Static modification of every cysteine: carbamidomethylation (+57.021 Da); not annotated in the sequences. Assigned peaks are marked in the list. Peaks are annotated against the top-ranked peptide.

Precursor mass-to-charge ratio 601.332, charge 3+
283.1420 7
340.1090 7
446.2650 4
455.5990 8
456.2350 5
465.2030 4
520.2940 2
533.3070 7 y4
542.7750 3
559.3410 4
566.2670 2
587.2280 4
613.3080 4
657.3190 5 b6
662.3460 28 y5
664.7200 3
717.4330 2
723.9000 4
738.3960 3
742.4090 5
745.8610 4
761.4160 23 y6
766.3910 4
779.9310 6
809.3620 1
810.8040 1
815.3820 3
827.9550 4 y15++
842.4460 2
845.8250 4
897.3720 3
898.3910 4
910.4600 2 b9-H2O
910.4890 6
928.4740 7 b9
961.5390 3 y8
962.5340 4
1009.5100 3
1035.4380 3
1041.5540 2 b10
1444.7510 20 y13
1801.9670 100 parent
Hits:
* FPLPDSIASIVEEKTR: 99%
Modifications: none; Molecular formula: C81H132N20O26; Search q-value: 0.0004; From protein: Large ribosomal subunit protein uL3m (CHLRE_01g022250v5, A0A2K3E681); Position in protein: 98-113; Protein's organism: Chlamydomonas reinhardtii; Measured neutral mass: 1800.974 Da; Order taken from the database: P2-L3, P4-S6, I7-A8, E13-R16

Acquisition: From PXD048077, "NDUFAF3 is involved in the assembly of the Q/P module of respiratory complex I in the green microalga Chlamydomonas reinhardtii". Source species: Chlamydomonas reinhardtii. The study asks how mitochondrial complex I, including the ferredoxin bridge and carbonic anhydrase domain, is assembled in Chlamydomonas reinhardtii, focusing on the assembly factor NDUFAF3. Mitochondria from a strain with C-terminally 3xFLAG-tagged NDUFAF3 were used for anti-FLAG immunoprecipitations, compared with wild-type mitochondria. Protein G immunoprecipitations with or without TYKY antibodies were also run, and interacting proteins were identified by mass spectrometry. Sample conditions: material: purified mitochondria; extract: immunoprecipitation eluate. The digesting enzyme was trypsin. Acquired on Q Exactive.